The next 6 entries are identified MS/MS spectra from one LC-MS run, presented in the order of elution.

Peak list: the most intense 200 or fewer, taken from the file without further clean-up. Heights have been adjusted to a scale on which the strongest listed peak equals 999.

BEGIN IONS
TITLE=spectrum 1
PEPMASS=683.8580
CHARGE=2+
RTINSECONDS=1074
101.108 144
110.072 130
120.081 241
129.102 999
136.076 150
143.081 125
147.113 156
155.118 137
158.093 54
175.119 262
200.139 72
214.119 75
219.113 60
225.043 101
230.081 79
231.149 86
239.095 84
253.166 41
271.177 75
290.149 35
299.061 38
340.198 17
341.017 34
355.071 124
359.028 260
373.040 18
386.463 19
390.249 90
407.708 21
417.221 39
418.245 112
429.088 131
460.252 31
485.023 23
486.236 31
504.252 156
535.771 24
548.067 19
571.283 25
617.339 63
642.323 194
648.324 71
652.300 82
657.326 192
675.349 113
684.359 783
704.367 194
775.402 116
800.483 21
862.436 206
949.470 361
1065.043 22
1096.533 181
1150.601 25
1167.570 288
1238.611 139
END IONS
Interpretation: KAAFSSASISGGAGR (confidence 99%)
PTMs: none
Chemical formula: C57H95N19O20
Calculated mass: 1365.7001 Da
Intensity explained: 43%
Fragment annotation: 949.470 [y11] | 1167.570 [y13] | 175.119 [y1] | 120.081 [imm. F] | 862.436 [y10] | 704.367 [y8] | 1096.533 [y12] | 504.252 [y6] | 101.108 [a1] | 1238.611 [y14] | 143.081 [int(AA)] | 775.402 [y9] | 675.349 [p-NH3++] | 418.245 [b4] | 390.249 [a4] | 271.177 [b3] | 200.139 [b2] | 617.339 [y7] | 219.113 [int(AF)] | 158.093 [y1-NH3] | 253.166 [b3-H2O] | 417.221 [y5] | 290.149 [int(AAF)] | 486.236 [y6-H2O]

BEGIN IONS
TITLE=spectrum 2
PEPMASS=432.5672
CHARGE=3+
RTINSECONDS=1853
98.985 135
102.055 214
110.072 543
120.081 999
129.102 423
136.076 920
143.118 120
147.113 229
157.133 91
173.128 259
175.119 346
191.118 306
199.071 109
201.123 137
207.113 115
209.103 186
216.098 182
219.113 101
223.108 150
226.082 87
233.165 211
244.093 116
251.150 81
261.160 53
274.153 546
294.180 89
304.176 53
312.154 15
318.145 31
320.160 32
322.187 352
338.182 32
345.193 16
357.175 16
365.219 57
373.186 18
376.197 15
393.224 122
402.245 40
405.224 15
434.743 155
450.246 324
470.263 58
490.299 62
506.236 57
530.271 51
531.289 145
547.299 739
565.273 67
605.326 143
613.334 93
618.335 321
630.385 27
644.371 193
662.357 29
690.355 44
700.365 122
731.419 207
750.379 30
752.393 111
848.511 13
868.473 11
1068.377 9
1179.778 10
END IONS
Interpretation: NELAHIAPGAFR (confidence 99%)
PTMs: none
Chemical formula: C58H90N18O16
Calculated mass: 1294.6782 Da
Intensity explained: 59%
Fragment annotation: 120.081 [imm. F] | 547.299 [y5] | 274.153 [y5++] | 110.072 [imm. H] | 322.187 [y2] | 175.119 [y1] | 450.246 [y4] | 618.335 [y6] | 191.118 [int(AF-CO)] | 102.055 [imm. E] | 731.419 [y7] | 209.103 [int(AH)] | 216.098 [a2] | 434.743 [y8++] | 393.224 [y3] | 244.093 [b2] | 219.113 [int(AF)] | 226.082 [b2-H2O] | 251.150 [int(HI)] | 565.273 [b5] | 470.263 [y9++] | 304.176 [y2-H2O] | 530.271 [y5-NH3] | 373.186 [int(PGAF)] | 357.175 [b3] | 376.197 [y3-NH3] | 868.473 [y8]

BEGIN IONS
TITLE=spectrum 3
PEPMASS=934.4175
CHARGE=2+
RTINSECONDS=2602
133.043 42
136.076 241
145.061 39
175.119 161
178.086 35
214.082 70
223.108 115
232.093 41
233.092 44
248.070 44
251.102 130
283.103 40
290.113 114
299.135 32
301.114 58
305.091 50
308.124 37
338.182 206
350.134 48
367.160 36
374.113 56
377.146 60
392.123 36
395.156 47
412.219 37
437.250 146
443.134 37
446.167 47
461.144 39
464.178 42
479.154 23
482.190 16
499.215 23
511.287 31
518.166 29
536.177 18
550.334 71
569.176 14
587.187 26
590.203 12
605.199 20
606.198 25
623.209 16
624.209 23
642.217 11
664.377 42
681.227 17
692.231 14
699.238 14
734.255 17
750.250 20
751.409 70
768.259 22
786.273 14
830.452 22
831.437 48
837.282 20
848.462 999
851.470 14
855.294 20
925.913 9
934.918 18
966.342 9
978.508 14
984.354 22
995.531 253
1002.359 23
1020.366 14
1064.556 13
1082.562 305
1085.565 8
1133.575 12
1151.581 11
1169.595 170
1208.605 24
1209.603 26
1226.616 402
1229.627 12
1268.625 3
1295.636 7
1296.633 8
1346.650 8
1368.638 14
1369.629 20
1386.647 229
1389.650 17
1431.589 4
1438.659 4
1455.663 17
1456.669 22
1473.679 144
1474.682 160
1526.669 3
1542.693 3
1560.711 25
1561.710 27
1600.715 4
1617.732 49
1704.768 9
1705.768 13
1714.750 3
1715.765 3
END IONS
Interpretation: YSGSSC(+57.02)GSSFPSNLVYR (confidence 99%)
PTMs: carbamidomethylation on C6
Chemical formula: C80H118N22O28S
Calculated mass: 1866.8207 Da
Intensity explained: 87%
Fragment annotation: 848.462 [y7] | 1226.616 [y11] | 1082.562 [y9] | 995.531 [y8] | 136.076 [imm. Y] | 1386.647 [y12] | 338.182 [y2] | 1169.595 [y10] | 175.119 [y1] | 1474.682 [y13 isotope] | 437.250 [y3] | 1473.679 [y13] | 251.102 [b2] | 223.108 [a2] | 290.113 [b3-H2O] | 550.334 [y4] | 751.409 [y6] | 214.082 [int(SGS-H2O)] | 377.146 [b4-H2O] | 305.091 [int(SC(+57.02)G)] | 1617.732 [y15] | 831.437 [y7-NH3] | 395.156 [b4] | 233.092 [b2-H2O] | 248.070 [int(SC(+57.02))] | 133.043 [imm. C(cam)] | 664.377 [y5] | 464.178 [b5-H2O] | 232.093 [int(SGS)] | 145.061 [int(SG)] | 412.219 [int(PSNL)] | 308.124 [b3] | 392.123 [int(GSSC(+57.02))] | 367.160 [a4] | 299.135 [int(PSN)] | 511.287 [int(PSNLV)] | 1561.710 [y14 isotope] | 1209.603 [y11-H2O isotope] | 1560.711 [y14] | 1208.605 [y11-H2O] | 624.209 [b6-H2O] | 1002.359 [b10-H2O] | 1456.669 [y13-H2O isotope] | 768.259 [b8-H2O] | 830.452 [y7-H2O] | 1369.629 [y12-NH3] | 855.294 [b9-H2O] | 1455.663 [y13-H2O] | 681.227 [b7-H2O] | 482.190 [b5] | 1020.366 [b10] | 699.238 [b7] | 786.273 [b8] | 1368.638 [y12-H2O] | 978.508 [y8-NH3] | 1064.556 [y9-H2O] | 1705.768 [y16 isotope] | 642.217 [b6] | 1151.581 [y10-H2O] | 1704.768 [y16] | 925.913 [p-NH3++] | 1431.589 [b14] | 1600.715 [y15-NH3] | 1542.693 [y14-H2O]

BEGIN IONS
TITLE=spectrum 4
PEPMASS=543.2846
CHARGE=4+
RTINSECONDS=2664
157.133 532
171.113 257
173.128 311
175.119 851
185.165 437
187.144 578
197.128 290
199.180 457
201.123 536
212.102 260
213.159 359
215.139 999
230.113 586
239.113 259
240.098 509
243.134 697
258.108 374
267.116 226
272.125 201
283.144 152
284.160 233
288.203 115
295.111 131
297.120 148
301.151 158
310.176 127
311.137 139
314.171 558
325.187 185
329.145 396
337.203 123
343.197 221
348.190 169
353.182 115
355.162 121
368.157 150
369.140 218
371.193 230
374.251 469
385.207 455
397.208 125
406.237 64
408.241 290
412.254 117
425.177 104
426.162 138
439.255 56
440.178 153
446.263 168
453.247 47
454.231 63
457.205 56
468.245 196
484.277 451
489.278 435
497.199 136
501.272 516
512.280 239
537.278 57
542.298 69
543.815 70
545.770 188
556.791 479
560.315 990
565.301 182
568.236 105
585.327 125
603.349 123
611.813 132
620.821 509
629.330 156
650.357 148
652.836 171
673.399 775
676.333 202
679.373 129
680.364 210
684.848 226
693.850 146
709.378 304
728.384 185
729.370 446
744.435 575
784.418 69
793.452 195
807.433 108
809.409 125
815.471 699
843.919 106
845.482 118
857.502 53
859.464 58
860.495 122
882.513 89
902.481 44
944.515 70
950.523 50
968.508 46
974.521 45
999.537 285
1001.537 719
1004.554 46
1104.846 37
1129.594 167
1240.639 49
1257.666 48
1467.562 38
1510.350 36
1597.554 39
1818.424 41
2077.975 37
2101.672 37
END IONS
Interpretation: LEAAVTQAEQQGEAALADAKR (confidence 99%)
PTMs: none
Chemical formula: C90H152N28O34
Calculated mass: 2169.1026 Da
Intensity explained: 61%
Fragment annotation: 215.139 [a2] | 560.315 [y5] | 175.119 [y1] | 673.399 [y6] | 1001.537 [y10] | 815.471 [y8] | 243.134 [b2] | 230.113 [int(TQ)] | 744.435 [y7] | 314.171 [b3] | 201.123 [int(VT)] | 501.272 [y10++] | 240.098 [int(EQ-H2O)] | 620.821 [y12-NH3++] | 556.791 [y11-NH3++] | 374.251 [y3] | 385.207 [b4] | 484.277 [b5] | 729.370 [y14++] | 489.278 [y4] | 329.145 [int(QAE)] | 258.108 [int(EQ)] | 173.128 [int(VT-CO)] | 408.241 [y8++] | 212.102 [int(TQ-H2O)] | 171.113 [int(AV)] | 371.193 [int(EAAV)] | 684.848 [y13-H2O++] | 343.197 [int(AAVT)] | 272.125 [int(EAA)] | 565.301 [y11++] | 1129.594 [y11] | 301.151 [int(TQA)] | 629.330 [y12++] | 693.850 [y13++] | 311.137 [int(QAE-H2O)] | 585.327 [b6] | 337.203 [y6++] | 843.919 [y16++] | 944.515 [y9] | 784.418 [b8] | 457.205 [int(QAEQ)]

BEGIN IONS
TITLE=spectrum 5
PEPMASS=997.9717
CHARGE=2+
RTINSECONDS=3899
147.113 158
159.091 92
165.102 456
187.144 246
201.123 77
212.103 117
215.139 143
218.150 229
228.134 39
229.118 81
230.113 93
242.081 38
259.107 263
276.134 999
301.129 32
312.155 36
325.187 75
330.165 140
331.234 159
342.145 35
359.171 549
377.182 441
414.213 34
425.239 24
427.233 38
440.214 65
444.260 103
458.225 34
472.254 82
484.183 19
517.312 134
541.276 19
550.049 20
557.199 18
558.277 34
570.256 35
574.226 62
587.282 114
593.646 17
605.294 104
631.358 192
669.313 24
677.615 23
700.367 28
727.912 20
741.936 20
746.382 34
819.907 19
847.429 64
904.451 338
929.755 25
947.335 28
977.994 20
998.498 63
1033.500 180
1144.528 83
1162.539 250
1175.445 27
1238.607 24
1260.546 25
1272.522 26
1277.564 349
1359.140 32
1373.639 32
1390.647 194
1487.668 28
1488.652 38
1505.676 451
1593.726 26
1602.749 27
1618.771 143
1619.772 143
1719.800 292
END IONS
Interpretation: FQTIDLDEEGTDNWLAK (confidence 99%)
PTMs: none
Chemical formula: C88H131N21O32
Calculated mass: 1993.9269 Da
Intensity explained: 82%
Fragment annotation: 276.134 [b2] | 359.171 [b3-H2O] | 1505.676 [y13] | 377.182 [b3] | 1277.564 [y11] | 904.451 [y8] | 1719.800 [y15] | 259.107 [b2-NH3] | 1162.539 [y10] | 187.144 [int(TI-CO)] | 218.150 [y2] | 1390.647 [y12] | 631.358 [y5] | 1033.500 [y9] | 331.234 [y3] | 147.113 [y1] | 1618.771 [y14] | 1619.772 [y14 isotope] | 215.139 [int(TI)] | 330.165 [int(TID)] | 517.312 [y4] | 212.103 [int(QT-H2O)] | 587.282 [b5-H2O] | 605.294 [b5] | 230.113 [int(QT)] | 159.091 [imm. W] | 1144.528 [y10-H2O] | 472.254 [b4-H2O] | 229.118 [int(ID)] | 201.123 [y2-NH3] | 847.429 [y7] | 1488.652 [y13-NH3] | 312.155 [int(TID-H2O)] | 746.382 [y6] | 414.213 [int(NWL)] | 458.225 [int(QTID)] | 301.129 [int(NW)] | 700.367 [b6-H2O] | 1487.668 [y13-H2O] | 1260.546 [y11-NH3]

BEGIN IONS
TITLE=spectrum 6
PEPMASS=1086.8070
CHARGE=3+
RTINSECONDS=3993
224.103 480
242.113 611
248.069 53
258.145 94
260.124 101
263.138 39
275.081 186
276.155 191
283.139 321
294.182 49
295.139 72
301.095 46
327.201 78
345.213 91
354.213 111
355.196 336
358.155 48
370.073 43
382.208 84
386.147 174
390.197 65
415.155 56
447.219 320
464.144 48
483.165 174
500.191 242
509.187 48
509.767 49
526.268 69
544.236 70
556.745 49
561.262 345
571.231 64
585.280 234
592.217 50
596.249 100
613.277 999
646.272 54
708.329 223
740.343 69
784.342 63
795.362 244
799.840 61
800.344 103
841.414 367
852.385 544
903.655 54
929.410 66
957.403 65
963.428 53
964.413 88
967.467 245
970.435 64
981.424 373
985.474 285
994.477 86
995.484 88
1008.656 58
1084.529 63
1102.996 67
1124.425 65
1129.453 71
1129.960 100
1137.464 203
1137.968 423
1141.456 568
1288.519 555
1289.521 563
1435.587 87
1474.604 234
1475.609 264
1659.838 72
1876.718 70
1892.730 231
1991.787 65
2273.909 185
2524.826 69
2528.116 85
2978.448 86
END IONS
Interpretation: GTTLPGAC(+57.02)NIPANVGSC(+57.02)NWFC(+57.02)EGSFNGNEK (confidence 99%)
PTMs: carbamidomethylation on C8, carbamidomethylation on C17 and carbamidomethylation on C21
Chemical formula: C137H204N40O47S3
Calculated mass: 3257.3965 Da
Intensity explained: 70%
Fragment annotation: 613.277 [int(PGAC(+57.02)NI)] | 242.113 [b3-H2O] | 1141.456 [y10] | 1289.521 [y11 isotope] | 1288.519 [y11] | 852.385 [y8] | 1137.968 [y20++ isotope] | 981.424 [y9] | 561.262 [y5] | 355.196 [b4-H2O] | 283.139 [int(PAN)] | 447.219 [y4] | 985.474 [b10] | 1475.609 [y12 isotope] | 967.467 [b10-H2O] | 795.362 [y7] | 500.191 [int(PGAC(+57.02)N)] | 1474.604 [y12] | 1892.730 [y16] | 708.329 [y6] | 1137.464 [y20++] | 276.155 [y2] | 275.081 [int(C(+57.02)N)] | 386.147 [int(PGAC(+57.02))] | 260.124 [b3] | 258.145 [y2-H2O] | 382.208 [int(PANV)] | 544.236 [y5-NH3] | 740.343 [b8-H2O] | 1991.787 [y17] | 390.197 [y3] | 1124.425 [y10-NH3] | 571.231 [y10++] | 415.155 [int(NGNE)] | 248.069 [int(SC(+57.02))]

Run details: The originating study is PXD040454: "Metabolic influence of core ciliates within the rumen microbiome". The sample derives from Capra hircus. Protein cleavage by trypsin. Measurements were performed with Q Exactive HF as the instrument.